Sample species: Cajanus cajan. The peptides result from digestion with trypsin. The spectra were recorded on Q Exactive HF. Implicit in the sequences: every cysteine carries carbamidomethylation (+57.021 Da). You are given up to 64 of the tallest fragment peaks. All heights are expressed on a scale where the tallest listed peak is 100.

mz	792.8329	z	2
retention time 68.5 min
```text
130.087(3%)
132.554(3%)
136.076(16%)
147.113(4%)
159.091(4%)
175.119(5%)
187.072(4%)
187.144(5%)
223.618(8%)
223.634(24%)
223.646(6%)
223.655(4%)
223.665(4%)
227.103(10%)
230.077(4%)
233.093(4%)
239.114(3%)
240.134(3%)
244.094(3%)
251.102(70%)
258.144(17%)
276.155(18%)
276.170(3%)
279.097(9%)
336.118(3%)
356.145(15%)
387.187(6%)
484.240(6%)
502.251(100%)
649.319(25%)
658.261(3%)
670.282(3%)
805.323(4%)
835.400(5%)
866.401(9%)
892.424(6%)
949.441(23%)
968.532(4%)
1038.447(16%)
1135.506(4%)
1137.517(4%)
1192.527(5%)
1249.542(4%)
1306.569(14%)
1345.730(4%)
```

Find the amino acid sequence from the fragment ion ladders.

With a charge of 2+, the precursor at m/z 792.8329 amounts to 1583.651 Da as a neutral molecule.

y ions read from the C-terminal end; the starting point is water plus a proton (19.018):
y1 147.113: +128.095 = K
y2 276.155: +129.042 = E
y4 502.251: +226.096 = tentatively E + P, order unknown
y5 649.319: +147.068 = F
y6 835.400: +186.081 = W
y7 892.424: +57.024 = G
y8 949.441: +57.017 = G
y(n) 1135.506: +186.065 = tentatively W, or A + D, or E + G, order unknown
y(n) 1192.527: +57.021 = G
y(n) 1249.542: +57.015 = G
y(n) 1306.569: +57.027 = G
Remainder from the last y ion to MH+: 278.09 = tentatively D + Y, or F + M, or M + M(+15.99), order unknown

From a start of one proton (1.007), the b ions read from the N-terminal end:
b2 279.097: +278.090 = tentatively D + Y, or F + M, or M + M(+15.99), order unknown
b3 336.118: +57.021 = G

Together the steps give <gap 278.090>GGG<gap 186.065>GGWF<gap 226.096>EK, with each open stretch written as its mass.

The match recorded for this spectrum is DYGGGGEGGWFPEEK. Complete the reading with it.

- DY: calculated 278.090, observed 278.090
- GE: calculated 186.064, observed 186.065
- PE: calculated 226.095, observed 226.096
Total: 1583.653 Da calculated, 1583.651 Da from the precursor.

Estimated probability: 99%
Fragment assignments:
130.087	y1-NH3
136.076	immonium Y
147.113	y1
159.091	immonium W
187.072	internal GE
227.103	internal PE
244.094	internal GGE
251.102	a2
258.144	y2-H2O
276.155	y2
279.097	b2
336.118	b3
356.145	internal PEE
387.187	y3-H2O
484.240	y4-H2O
502.251	y4
649.319	y5
835.400	y6
892.424	y7
949.441	y8
1135.506	y10
1192.527	y11
1249.542	y12
1306.569	y13